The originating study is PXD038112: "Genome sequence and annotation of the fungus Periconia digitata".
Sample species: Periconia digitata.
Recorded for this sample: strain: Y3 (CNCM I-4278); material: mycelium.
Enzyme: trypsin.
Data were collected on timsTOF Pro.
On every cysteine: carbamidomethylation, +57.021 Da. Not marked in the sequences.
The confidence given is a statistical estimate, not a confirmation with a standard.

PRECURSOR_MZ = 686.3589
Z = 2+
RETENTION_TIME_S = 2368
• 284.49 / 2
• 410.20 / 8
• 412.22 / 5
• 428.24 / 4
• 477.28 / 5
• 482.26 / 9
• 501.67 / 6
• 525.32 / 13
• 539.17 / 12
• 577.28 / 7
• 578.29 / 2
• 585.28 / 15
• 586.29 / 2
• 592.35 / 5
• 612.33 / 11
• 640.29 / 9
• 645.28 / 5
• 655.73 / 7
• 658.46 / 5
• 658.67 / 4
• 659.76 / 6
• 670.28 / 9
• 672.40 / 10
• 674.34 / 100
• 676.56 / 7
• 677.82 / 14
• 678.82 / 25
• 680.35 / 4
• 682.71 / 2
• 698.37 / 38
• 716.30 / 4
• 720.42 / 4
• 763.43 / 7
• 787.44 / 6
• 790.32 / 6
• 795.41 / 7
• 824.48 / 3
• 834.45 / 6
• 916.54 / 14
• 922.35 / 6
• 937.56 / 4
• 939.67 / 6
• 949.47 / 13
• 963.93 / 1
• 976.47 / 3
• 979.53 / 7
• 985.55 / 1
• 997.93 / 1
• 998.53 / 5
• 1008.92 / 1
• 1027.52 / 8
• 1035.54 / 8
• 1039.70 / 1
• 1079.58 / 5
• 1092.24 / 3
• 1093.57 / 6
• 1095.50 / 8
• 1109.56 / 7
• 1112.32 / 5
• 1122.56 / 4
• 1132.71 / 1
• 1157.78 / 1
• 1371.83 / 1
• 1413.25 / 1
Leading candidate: GDLGIEIPPSQVF (0.40)
Measured neutral mass: 1370.703 Da
Fragment matches:
410.20: int PPSQ
412.22: int PSQV
585.28: b6
674.34: y6
680.35: b7-H2O
698.37: b7
787.44: y7
795.41: b8
979.53: b10